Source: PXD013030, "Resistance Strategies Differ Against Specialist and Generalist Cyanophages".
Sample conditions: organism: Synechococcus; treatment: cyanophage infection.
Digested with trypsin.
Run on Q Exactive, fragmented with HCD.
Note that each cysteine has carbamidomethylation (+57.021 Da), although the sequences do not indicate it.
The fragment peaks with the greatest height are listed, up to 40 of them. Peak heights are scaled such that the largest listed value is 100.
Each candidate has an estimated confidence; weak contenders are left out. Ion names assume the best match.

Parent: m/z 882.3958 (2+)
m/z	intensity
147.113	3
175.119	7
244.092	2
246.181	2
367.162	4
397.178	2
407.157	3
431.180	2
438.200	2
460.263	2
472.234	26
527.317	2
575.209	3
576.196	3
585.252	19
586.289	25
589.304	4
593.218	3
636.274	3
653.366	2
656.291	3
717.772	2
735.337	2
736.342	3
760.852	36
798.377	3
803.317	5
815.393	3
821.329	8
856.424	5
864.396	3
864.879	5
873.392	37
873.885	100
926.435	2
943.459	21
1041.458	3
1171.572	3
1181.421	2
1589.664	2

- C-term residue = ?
  Arginine, R.

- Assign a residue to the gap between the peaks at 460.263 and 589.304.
  The gap amounts to 129.041; the matching residue is glutamate (E) at residue mass 129.043.

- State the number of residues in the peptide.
  Residue count: 15.

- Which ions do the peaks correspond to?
  175.119 y1+ +R; 460.263 y3+ +RE; 589.304 y4+ +E; 815.393 y6+ +PE; 943.459 y8+ +GA; 472.234 y8++; 1171.572 y10+ +ID; 586.289 y10++; 760.852 y13++ +YAD; 244.092 b2+ +QD; 407.157 b3+ +Y; 593.218 b5+ +AD; 821.329 b7+ +ID; 1589.664 b14+; 798.377 y6-NH3+; 926.435 y8-NH3+; 1041.458 y9-NH3+; 575.209 b5-H2O+; 576.196 b5-NH3+; 803.317 b7-H2O+; 873.392 precursor-H2O++; 873.885 precursor-NH3++

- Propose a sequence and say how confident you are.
  QDYADIDGAPEERER, 99%
Another precursor seems to contribute: FSGDDDSQEEAPGPDAE/2 at m/z 883.34, with 431.180 y4+; 585.252 y6+; 656.291 y7+; 1181.421 b11+